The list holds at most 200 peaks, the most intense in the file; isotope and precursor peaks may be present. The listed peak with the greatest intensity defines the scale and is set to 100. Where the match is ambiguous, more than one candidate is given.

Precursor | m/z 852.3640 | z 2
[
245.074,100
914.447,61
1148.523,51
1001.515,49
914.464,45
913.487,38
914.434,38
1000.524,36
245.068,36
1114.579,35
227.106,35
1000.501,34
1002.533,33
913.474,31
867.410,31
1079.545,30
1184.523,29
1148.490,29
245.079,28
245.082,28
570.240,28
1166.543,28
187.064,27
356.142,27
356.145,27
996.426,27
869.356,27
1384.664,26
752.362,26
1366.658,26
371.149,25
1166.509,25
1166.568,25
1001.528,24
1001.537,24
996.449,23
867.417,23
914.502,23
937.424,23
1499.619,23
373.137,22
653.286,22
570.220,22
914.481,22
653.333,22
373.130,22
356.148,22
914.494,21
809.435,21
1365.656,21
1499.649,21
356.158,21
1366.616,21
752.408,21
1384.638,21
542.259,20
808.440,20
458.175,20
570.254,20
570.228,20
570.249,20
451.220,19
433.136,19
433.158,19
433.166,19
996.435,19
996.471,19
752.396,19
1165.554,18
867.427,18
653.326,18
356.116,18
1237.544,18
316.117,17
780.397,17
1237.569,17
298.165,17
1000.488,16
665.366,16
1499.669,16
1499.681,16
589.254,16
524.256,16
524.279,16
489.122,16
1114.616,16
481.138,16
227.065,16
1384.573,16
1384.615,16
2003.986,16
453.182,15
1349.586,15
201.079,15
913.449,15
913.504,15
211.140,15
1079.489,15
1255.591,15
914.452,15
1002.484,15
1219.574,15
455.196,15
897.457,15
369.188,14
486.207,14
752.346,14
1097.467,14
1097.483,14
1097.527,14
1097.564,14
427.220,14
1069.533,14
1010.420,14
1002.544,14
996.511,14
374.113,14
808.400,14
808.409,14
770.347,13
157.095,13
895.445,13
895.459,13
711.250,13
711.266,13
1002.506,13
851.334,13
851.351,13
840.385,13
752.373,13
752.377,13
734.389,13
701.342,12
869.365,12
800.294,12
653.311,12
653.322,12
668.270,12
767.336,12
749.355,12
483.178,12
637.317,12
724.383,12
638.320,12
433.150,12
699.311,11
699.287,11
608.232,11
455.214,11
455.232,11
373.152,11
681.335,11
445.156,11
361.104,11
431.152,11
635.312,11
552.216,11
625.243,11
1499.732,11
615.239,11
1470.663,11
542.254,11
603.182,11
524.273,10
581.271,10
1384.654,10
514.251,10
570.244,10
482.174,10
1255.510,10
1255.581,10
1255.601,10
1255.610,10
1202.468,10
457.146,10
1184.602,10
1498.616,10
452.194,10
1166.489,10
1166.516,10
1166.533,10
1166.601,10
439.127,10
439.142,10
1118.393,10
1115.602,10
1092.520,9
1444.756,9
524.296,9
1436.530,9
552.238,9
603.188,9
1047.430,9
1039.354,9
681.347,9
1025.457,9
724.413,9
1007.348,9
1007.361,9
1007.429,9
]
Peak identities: 298.165 b3 +SPL, 524.279 b5 +PE, 653.326 b6 +E, 752.396 b7 +V, 867.410 b8 +D, 996.449 b9 +E, 1097.527 b10 +T, 1184.523 b11 +S, 1255.591 b12 +A, 1384.615 b13 +E, 1499.649 b14 +D, 187.064 y2-H2O, 431.152 y4-H2O, 635.312 b6-H2O, 734.389 b7-H2O, 1079.489 b10-H2O, 1166.509 b11-H2O, 1237.569 b12-H2O, 1366.616 b13-H2O, 157.095 a2, 724.383 a7
Candidate sequences: {"SPLPEEVDETSAEDEG": "90%"}
PTMs: none
Formula: C69H106N16O34
Calculated mass: 1702.7057 Da
Error: +4.5 ppm
Bond coverage: 11 of 15
Source protein: Chloride intracellular channel protein 1 (CLIC1, O00299)
Species: Homo sapiens
Observed mass: 1702.713 Da
Order not fixed by the main ion series: S1-L3, P4-E5, E15-G16

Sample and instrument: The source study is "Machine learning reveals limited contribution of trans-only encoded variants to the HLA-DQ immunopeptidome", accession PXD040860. Source species: Homo sapiens. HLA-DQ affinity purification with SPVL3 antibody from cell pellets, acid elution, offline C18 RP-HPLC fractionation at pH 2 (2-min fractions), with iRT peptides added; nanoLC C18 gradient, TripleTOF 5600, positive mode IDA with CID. Conditions of this sample: run type: fraction series; strain: IHW09031; material: HLA-homozygous B lymphoblastoid cells; medium: RPMI with 15% fetal bovine serum and sodium pyruvate; extract: HLA-DQ-bound peptides (SPVL3 antibody affinity eluate); fraction: RP-HPLC fraction 18. The samples were not digested with a protease. These spectra were measured on TripleTOF 5600.